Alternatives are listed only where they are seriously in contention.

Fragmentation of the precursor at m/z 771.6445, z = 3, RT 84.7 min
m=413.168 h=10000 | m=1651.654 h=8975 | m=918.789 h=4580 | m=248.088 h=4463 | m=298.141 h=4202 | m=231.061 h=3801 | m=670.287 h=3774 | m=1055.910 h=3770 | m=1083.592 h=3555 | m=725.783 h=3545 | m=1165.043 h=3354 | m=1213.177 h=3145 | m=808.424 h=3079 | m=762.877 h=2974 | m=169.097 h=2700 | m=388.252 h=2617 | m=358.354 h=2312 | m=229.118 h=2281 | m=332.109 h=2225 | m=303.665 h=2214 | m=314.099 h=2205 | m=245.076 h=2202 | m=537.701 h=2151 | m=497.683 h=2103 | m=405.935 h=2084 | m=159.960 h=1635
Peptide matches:
  PAEDWAGLDEDEDAHVWEDN (90%)
Matched intensity: 47%
Backbone bonds with an ion: 6 of 19
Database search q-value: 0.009
Protein match: 26S proteasome complex subunit SEM1 (SEM1, P60896)
Residues: 23-42
Taxon: Homo sapiens
Neutral mass: 2311.912 Da
Assigned peaks: {"248.088": "y2", "169.097": "b2", "298.141": "b3", "413.168": "b4", "670.287": "b6", "1651.654": "b15", "231.061": "y2-NH3", "229.118": "LD internal", "245.076": "ED internal"}

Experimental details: Taxonomy: Homo sapiens. Sample conditions: material: ovarian tumor tissue; clinical group: high-grade serous ovarian carcinoma; extract: MHC class I immunoprecipitated peptides (W6/32). The analysis was done without digesting the sample with a protease. Instrument used: Q Exactive HF.